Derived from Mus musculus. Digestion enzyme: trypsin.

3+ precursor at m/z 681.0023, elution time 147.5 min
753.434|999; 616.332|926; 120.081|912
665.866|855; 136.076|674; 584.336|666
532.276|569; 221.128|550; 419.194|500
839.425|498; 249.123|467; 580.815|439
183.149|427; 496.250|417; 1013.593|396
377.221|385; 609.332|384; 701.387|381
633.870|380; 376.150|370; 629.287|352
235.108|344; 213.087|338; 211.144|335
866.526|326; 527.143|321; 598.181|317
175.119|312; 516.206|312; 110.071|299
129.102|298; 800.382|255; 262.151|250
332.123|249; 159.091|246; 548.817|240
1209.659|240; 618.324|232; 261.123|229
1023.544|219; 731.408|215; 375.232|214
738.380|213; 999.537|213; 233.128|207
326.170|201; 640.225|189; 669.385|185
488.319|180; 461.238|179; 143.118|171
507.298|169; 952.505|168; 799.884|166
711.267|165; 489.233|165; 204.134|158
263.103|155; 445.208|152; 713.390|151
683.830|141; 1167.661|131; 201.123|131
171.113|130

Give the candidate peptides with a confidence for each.
* LPDYC[+47.9847]AVAM[+15.9949]FIHQLLSR 0.90

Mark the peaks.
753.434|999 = y(6); 616.332|926 = y(10)^2+; 120.081|912 = immonium F
665.866|855 = y(11)^2+; 136.076|674 = immonium Y; 584.336|666 = y(10)-CH4SO^2+
532.276|569 = unassigned; 221.128|550 = unassigned; 419.194|500 = unassigned
839.425|498 = unassigned; 249.123|467 = unassigned; 580.815|439 = y(9)^2+
183.149|427 = a(2); 496.250|417 = unassigned; 1013.593|396 = y(8)
377.221|385 = y(6)^2+; 609.332|384 = unassigned; 701.387|381 = y(12)^2+
633.870|380 = y(11)-CH4SO^2+; 376.150|370 = internal-PDY; 629.287|352 = unassigned
235.108|344 = unassigned; 213.087|338 = internal-PD; 211.144|335 = b(2)
866.526|326 = y(7); 527.143|321 = internal-PDYC[+47.9847]; 598.181|317 = internal-PDYC[+47.9847]A
175.119|312 = y(1); 516.206|312 = unassigned; 110.071|299 = immonium H
129.102|298 = unassigned; 800.382|255 = unassigned; 262.151|250 = y(2)
332.123|249 = unassigned; 159.091|246 = unassigned; 548.817|240 = y(9)-CH4SO^2+
1209.659|240 = unassigned; 618.324|232 = unassigned; 261.123|229 = unassigned
1023.544|219 = unassigned; 731.408|215 = unassigned; 375.232|214 = y(3)
738.380|213 = unassigned; 999.537|213 = unassigned; 233.128|207 = unassigned
326.170|201 = b(3); 640.225|189 = b(5); 669.385|185 = y(12)-CH4SO^2+
488.319|180 = y(4); 461.238|179 = a(4); 143.118|171 = internal-AV-CO
507.298|169 = y(8)^2+; 952.505|168 = unassigned; 799.884|166 = unassigned
711.267|165 = b(6); 489.233|165 = b(4); 204.134|158 = unassigned
263.103|155 = unassigned; 445.208|152 = unassigned; 713.390|151 = unassigned
683.830|141 = unassigned; 1167.661|131 = y(10)-CH4SO; 201.123|131 = internal-LS
171.113|130 = internal-AV

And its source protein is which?
Ectonucleoside triphosphate diphosphohydrolase 2 (Entpd2, O55026), residues 395 to 411.

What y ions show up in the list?
y1, y2, y3, y4, y6, y7, y8, y9, y10, y11 and y12.